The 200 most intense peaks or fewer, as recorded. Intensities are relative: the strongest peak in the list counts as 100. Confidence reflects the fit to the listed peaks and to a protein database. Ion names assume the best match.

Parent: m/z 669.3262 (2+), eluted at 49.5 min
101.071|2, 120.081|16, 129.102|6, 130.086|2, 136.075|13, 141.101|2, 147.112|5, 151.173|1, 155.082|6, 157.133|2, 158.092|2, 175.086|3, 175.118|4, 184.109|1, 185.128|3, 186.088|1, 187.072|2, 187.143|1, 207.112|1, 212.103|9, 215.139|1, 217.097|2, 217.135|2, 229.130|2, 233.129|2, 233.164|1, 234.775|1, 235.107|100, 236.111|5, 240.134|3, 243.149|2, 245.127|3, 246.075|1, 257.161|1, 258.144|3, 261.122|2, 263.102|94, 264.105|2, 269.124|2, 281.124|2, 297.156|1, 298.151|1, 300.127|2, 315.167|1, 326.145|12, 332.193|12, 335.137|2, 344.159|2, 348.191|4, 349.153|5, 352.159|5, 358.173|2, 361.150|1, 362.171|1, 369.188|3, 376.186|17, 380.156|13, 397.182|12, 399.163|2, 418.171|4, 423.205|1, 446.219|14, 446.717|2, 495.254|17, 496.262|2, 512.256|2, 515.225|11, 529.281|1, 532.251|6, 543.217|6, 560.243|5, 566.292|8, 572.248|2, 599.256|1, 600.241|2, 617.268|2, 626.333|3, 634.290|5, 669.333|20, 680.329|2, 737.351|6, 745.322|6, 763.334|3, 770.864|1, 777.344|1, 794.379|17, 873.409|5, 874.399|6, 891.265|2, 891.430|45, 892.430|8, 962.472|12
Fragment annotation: y1 +K 147.112 | y3 +GQ 332.193 | y4 +Y 495.254 | y5 +A 566.292 | y6 +N 680.329 | y7 +G 737.351 | y8 +G 794.379 | y9 +P 891.430 | y9(2+) 446.219 | y10 +A 962.472 | b2 +DF 263.102 | b3 +I 376.186 | y1-H2O 129.102 | y1-NH3 130.086 | y2-H2O 257.161 | y2-NH3 258.144 | y3-NH3 315.167 | y8-NH3 777.344 | y9-NH3 874.399 | b3-H2O 358.173 | a2 235.107 | a3 348.191 | int. PG 155.082 | int. IA-CO 157.133 | int. NA-CO 158.092 | int. IA 185.128 | int. NA 186.088 | int. PGG 212.103 | int. GGNA 300.127 | int. PGGN 326.145 | int. NAY 349.153 | int. PGGNA 397.182 | int. PGGNAY 560.243 | imm Q 101.071 | imm F 120.081 | imm Y 136.075 | a2+i 236.111 | b2+i 264.105 | y9(2+)+i 446.717 | y4+i 496.262 | y9+i 892.430
Peptide matches: {"DFIAPGGNAYGQK": "almost certain"}
Modifications: none
Formula: C60H88N16O19
Mass error: -2.5 ppm
Intensity explained: 76%
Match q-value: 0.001
Neutral mass: 1336.638 Da
Order not fixed by the main ion series: D1-F2, G11-Q12

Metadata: The sample is from Phormidium rubidum A09DM. Sample details: strain: A09DM; material: purified phycocyanin; extract: Trypsin/Lys-C digest. Enzymatic digestion was performed using trypsin. Data acquired on Q Exactive.